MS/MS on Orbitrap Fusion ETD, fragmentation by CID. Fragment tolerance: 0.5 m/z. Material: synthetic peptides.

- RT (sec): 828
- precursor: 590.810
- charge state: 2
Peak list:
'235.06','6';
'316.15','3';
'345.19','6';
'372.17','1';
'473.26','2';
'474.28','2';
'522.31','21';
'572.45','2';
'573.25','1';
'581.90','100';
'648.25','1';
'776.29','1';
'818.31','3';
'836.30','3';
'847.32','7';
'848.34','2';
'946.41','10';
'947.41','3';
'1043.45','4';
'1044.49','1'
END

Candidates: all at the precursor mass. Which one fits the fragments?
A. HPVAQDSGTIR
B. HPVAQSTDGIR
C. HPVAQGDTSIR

Candidate B, HPVAQSTDGIR.

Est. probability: 0.99
Ions assigned: 345.19: y3; 648.25: y6; 776.29: y7; 847.32: y8; 946.41: y9; 1043.45: y10; 522.31: y10²⁺; 235.06: b2; 836.30: b8; 316.15: b3-H2O; 818.31: b8-H2O; 581.90: prec-H2O²⁺; 848.34: y8 M+1; 947.41: y9 M+1; 1044.49: y10 M+1